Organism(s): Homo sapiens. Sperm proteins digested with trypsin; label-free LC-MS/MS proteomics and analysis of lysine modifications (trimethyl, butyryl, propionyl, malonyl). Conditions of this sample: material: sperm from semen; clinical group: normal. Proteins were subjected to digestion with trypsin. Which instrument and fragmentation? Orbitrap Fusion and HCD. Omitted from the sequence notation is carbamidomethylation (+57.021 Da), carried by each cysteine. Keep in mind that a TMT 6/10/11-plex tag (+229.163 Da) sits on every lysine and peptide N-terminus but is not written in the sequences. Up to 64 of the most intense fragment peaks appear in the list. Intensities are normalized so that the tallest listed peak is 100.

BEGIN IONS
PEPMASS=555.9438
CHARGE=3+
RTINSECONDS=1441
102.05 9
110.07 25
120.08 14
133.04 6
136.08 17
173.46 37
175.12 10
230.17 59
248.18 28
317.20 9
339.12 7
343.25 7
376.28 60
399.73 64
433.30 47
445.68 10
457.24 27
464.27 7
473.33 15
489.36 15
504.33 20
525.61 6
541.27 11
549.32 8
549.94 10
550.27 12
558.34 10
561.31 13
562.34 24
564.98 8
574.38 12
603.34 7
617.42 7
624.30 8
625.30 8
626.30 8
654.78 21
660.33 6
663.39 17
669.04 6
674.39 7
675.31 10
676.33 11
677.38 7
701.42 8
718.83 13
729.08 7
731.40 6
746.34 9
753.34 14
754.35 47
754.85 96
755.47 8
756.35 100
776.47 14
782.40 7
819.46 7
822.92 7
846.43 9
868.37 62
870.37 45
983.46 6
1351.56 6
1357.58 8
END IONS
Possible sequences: {"SFCEDLTEGK + a sodium ion in place of a proton (+21.982 Da) (site open)": "probable, 90%"}
Source protein: Geranylgeranyl pyrophosphate synthase (GGPS1, O95749) | Organism: Homo sapiens | Neutral mass: 1664.810 Da
Peak assignments:
| m/z | ion |
|---|---|
| 376.28 | y1 |
| 433.30 | y2 |
| 562.34 | y3 |
| 663.39 | y4 |
| 776.47 | y5 |
| 457.24 | y6^2+ |
| 675.31 | y9^2+ |
| 317.20 | b1 |
| 464.27 | b2 |
| 624.30 | b3 |
| 753.34 | b4 |
| 549.94 | precursor-H2O^3+ |
| 550.27 | precursor-NH3^3+ |
| 102.05 | imm. E |
| 120.08 | imm. F |
| 133.04 | imm. C(cam) |
| 230.17 | cleaved tag |